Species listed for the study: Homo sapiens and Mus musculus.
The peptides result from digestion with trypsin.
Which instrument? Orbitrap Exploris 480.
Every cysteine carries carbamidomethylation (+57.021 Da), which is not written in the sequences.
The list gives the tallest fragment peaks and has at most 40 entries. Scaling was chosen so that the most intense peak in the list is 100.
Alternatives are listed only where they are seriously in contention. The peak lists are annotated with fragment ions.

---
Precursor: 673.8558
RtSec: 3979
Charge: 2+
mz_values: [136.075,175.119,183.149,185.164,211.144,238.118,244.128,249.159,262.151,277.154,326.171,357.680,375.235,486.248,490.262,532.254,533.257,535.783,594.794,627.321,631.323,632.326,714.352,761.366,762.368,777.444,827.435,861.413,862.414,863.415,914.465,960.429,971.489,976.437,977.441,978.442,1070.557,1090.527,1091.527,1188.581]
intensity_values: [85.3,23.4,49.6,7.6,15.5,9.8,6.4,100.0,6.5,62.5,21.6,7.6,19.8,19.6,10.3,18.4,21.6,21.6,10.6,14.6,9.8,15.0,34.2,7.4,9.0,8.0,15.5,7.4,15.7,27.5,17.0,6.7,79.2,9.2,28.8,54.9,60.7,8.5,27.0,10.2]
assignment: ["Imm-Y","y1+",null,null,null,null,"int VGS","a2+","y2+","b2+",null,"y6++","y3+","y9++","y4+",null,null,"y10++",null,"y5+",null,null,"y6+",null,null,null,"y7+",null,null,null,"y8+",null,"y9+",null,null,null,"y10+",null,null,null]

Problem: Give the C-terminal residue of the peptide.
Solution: R, that is, arginine.

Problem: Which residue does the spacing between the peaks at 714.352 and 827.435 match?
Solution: The step is 113.083; leucine or isoleucine (L/I) has residue mass 113.084 and matches it.

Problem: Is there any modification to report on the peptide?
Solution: No.

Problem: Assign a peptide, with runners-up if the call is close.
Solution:
* YLVGSLSHDISR | 0.99

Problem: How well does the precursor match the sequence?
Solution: Computed m/z 673.8568, giving -1.5 ppm error.

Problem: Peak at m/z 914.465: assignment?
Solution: The peak at m/z 914.465 is the ion y8+, which here means the last 8 residues (SLSHDISR), charge 1+.

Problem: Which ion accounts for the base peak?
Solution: That's a2+ at m/z 249.159, in other words the first 2 residues (YL), charge 1+, minus CO.

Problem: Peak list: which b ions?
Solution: b2.